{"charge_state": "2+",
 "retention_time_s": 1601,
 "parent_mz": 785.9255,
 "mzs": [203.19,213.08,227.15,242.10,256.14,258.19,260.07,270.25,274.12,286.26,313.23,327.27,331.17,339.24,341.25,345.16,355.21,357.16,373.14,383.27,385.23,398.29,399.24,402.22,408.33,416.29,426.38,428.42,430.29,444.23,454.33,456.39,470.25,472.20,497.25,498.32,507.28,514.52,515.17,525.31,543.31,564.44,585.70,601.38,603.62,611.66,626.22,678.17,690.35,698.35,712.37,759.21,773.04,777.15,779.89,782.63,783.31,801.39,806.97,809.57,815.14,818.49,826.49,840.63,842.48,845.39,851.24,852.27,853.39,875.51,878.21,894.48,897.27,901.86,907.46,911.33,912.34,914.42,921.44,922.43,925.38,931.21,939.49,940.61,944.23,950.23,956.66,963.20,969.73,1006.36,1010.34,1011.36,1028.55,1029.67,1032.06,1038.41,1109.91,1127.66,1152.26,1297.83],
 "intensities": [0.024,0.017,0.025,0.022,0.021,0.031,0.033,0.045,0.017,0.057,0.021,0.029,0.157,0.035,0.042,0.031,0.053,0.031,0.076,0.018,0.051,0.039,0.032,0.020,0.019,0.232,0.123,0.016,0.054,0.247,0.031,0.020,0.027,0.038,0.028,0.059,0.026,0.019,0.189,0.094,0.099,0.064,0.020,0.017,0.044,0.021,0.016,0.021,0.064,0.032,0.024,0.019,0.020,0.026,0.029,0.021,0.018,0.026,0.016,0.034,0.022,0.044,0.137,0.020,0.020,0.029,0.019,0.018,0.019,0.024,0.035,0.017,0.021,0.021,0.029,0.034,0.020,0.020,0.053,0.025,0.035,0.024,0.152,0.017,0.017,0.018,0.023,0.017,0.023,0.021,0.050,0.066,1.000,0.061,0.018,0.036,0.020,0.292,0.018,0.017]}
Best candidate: ASDGIVPLQSGTNKLA - 0.99
Molecular formula: C67H115N19O24
Calculated mass: 1569.8362 Da
Backbone bonds with an ion: 5 of 15
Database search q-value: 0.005
Protein match: Calponin-like protein OV9M (clik-1, Q23050)
Precursor neutral mass: 1569.836 Da
Specificity: one end was not made by the enzyme
Residues whose order the peaks leave open: A1-I5, P7-L8, S10-K14, L15-A16
Assigned peaks: 1028.55 -> y10; 1127.66 -> y11; 444.23 -> b5; 416.29 -> a5; 515.17 -> y10²⁺ or a6; 331.17 -> b4 or y3; 426.38 -> b5-H2O; 543.31 -> b6; 525.31 -> b6-H2O; 690.35 -> y7; 1029.67 -> y10 isotope; 818.49 -> y8; 801.39 -> y8-NH3; 203.19 -> y2; 256.14 -> b3-H2O

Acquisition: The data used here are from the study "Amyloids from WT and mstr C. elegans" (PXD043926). The sample was obtained from Caenorhabditis elegans. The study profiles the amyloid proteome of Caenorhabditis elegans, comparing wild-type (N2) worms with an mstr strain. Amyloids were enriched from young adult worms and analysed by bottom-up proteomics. Sample details: strain: N2; genotype: wild type; material: whole worms; time: young adult; extract: amyloid enrichment (water-recovered, NaCl-precipitated insoluble fraction). Proteins were cut into peptides with trypsin. Instrument used: Orbitrap Fusion Lumos. Fragmentation used: HCD. Fragment tolerance: 0.5 m/z.